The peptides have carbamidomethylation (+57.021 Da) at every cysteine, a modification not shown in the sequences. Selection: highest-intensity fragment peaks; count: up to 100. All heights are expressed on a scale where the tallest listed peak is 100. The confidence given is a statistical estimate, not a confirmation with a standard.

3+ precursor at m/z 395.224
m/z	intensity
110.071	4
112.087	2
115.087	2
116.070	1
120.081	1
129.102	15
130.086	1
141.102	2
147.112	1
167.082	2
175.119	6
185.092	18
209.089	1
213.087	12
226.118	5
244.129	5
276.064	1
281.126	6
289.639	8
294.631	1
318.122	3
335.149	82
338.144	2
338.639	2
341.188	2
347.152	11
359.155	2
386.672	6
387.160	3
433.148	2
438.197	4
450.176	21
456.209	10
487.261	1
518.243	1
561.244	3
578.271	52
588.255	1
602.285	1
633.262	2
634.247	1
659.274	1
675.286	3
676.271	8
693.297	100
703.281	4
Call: KAPQHTAVGFK (0.60) / another sequence or form (0.40)
Fragment assignments: 147.11: y1, 129.10: y1-H2O, 130.09: y1-NH3, 110.07: immonium H, 120.08: immonium F

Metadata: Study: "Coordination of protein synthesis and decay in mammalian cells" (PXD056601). In terms of species, the sample is from Mus musculus. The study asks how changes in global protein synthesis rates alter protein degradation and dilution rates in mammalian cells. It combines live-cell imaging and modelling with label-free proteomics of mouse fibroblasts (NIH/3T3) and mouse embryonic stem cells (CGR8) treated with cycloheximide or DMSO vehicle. Digestion protease: trypsin. MS/MS on Orbitrap Exploris 480, fragmentation by HCD.